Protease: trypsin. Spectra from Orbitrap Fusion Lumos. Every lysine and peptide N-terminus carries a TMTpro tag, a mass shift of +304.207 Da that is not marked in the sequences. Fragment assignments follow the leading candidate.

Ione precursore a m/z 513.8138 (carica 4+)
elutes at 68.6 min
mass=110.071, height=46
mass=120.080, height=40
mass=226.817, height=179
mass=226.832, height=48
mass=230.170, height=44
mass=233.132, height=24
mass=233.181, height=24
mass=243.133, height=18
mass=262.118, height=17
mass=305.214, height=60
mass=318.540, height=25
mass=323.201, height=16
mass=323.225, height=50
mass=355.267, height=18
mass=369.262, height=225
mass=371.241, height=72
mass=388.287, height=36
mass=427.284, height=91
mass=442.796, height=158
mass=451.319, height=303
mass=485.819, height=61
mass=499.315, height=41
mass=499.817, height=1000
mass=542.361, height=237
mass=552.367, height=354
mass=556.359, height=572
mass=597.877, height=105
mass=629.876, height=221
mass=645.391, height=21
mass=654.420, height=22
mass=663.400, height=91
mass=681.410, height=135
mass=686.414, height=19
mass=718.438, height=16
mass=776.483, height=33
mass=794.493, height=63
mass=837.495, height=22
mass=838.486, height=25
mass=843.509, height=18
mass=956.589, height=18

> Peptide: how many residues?
The peptide has 9 residues.

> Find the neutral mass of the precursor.
The calculation (m/z − 1.00728) × 4 returns 2051.226 Da.

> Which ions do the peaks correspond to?
y(1)	451.319
y(2)	552.367
y(3)	681.410
y(4)	794.493
b(1)++	369.262
b(2)++	442.796
b(3)++	499.817
b(4)++	556.359
b(5)++	629.876
b(6)++	686.414
y(3)-H2O	663.400
y(4)-H2O	776.483
internal-LE	243.133
internal-FN	262.118
immonium F	120.080
cleaved tag	305.214

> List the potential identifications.
1. KFNLM(+15.99)LETK: 0.99

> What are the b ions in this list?
b1, b2, b3, b4, b5 and b6.

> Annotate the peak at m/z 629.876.
m/z 629.876: b(5)++, the first 5 residues (KFNLM), charge 2+.

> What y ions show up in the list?
y1, y2, y3 and y4.